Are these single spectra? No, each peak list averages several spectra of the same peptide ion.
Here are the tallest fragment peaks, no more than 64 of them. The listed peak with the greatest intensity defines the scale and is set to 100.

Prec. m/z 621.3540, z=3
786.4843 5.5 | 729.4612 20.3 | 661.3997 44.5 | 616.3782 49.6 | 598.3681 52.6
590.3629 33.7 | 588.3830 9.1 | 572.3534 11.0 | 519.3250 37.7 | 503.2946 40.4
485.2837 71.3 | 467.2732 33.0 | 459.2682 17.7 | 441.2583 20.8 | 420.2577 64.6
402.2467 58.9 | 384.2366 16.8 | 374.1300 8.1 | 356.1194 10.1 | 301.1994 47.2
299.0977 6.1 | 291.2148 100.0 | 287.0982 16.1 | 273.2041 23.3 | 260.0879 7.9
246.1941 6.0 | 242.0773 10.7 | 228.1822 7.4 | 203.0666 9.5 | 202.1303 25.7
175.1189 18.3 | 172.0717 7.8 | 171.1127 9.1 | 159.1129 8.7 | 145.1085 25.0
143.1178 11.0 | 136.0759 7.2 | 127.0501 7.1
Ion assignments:
* 143.1178 = internal IG-CO
* 145.1085 = cleaved tag
* 171.1127 = internal IG
* 172.0717 = internal GGG
* 202.1303 = b1
* 203.0666 = internal DS
* 242.0773 = internal GDS-H2O
* 260.0879 = internal GDS
* 273.2041 = a2
* 287.0982 = internal GGGD
* 291.2148 = y1
* 301.1994 = b2
* 384.2366 = b3-H2O
* 402.2467 = b3
* 420.2577 = y2
* 485.2837 = b4-H2O
* 503.2946 = b4
* 519.3250 = y3
* 572.3534 = y4-H2O
* 588.3830 = a5
* 590.3629 = y4
* 598.3681 = b5-H2O
* 616.3782 = b5
* 661.3997 = y5
* 729.4612 = b6
* 786.4843 = b7
Suggested sequence: (+144.10)-GVTTIIGGGDSVAAVEK(+144.10) (99%)
Mods: an iTRAQ 4-plex tag on the N-terminus and an iTRAQ 4-plex tag on K17 | Chemical formula: C75[13C]6H140N20[15N]2O27 | Intensity explained: 84% | Cleavages seen: 12 of 16

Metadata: Species: Arabidopsis thaliana. Ions fragmented via HCD.